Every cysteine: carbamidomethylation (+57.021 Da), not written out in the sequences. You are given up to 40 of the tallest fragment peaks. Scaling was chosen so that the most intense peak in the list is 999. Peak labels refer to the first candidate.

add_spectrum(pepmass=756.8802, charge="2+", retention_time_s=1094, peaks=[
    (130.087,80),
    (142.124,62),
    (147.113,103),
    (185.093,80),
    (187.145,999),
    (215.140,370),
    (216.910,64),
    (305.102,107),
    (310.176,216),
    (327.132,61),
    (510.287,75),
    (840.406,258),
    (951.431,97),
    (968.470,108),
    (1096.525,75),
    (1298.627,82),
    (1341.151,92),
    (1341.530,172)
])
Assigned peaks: 130.087 -> y1-NH3, 147.113 -> y1, 187.145 -> a2, 215.140 -> b2, 310.176 -> y2, 510.287 -> y4, 840.406 -> y7, 951.431 -> y8-NH3, 968.470 -> y8, 1096.525 -> y9, 1298.627 -> y11
Ranked matches: {"TLTTQQSQDTVYK": "99%"}
Modifications: none | Chemical formula: C64H105N17O25 | Protein: FAD-binding PCMH-type domain-containing protein (SMACR_07193, A0A8S8ZNW0) | Position in protein: 577-589 | Taxon: Sordaria macrospora | Measured neutral mass: 1511.746 Da

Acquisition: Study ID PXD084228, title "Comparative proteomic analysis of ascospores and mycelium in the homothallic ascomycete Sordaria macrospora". The sample comes from Sordaria macrospora. Sample conditions: genotype: wild type; medium: SWG medium. The digest was prepared with trypsin. Spectra from Q Exactive HF, fragmentation method HCD.